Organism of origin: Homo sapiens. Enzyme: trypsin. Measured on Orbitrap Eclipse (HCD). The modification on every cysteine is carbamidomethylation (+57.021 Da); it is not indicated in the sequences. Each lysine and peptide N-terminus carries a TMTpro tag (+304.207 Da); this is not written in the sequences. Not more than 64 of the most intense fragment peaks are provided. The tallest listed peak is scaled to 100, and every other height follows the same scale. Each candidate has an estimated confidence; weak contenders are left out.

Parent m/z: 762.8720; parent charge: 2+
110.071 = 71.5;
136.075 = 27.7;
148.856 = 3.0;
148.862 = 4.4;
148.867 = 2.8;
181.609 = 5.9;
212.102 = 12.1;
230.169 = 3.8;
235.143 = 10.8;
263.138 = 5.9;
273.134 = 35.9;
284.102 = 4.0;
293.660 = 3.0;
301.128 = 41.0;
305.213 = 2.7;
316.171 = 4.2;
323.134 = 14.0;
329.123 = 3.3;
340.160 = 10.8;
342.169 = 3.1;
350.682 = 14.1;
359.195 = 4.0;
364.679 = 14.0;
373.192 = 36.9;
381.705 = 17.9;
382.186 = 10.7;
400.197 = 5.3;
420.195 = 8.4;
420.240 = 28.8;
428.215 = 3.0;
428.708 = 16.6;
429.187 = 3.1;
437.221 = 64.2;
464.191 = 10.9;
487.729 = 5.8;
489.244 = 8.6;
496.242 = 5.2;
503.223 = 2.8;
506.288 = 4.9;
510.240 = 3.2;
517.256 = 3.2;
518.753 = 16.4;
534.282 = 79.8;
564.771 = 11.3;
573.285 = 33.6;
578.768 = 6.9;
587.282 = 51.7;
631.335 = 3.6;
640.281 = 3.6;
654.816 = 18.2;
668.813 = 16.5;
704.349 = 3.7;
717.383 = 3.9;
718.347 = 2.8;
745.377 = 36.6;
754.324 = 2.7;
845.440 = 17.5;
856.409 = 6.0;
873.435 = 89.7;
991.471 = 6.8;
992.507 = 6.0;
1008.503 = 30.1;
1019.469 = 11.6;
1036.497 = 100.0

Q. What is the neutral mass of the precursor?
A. 1523.729 Da = 2 × (m/z − 1.00728).

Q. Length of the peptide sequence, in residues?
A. Residue count: 10.

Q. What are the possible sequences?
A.
  DNPNQYHYVA (0.99)

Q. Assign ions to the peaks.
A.
b6+: 1036.497
b5+: 873.435
b2+: 534.282
H immonium: 110.071
b7++: 587.282
int YH: 301.128
b4+: 745.377
int YH-CO: 273.134
a6+: 1008.503
b1+: 420.240
Y immonium: 136.075
a5+: 845.440
b8++: 668.813
int NP: 212.102
b6-NH3+: 1019.469
int YHY: 464.191
int PNQ: 340.160
int YV-CO: 235.143
y4+: 489.244
b7-NH3++: 578.768
b5-NH3+: 856.409
int YV: 263.138
int HYV: 400.197
a2+: 506.288
a4+: 717.383
int PNQYH: 640.281
b3+: 631.335
b2-NH3+: 517.256
int QYH: 429.187
int PNQY: 503.223
b9++: 718.347
intact tag: 305.213

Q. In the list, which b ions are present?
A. b1, b2, b3, b4, b5, b6, b7, b8 and b9.

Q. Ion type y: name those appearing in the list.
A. y4.

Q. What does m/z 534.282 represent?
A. It is b2+ at m/z 534.282: the first 2 residues (DN), charge 1+.

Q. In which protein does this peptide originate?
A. Cullin-4A (CUL4A, Q13619), residues 750 to 759.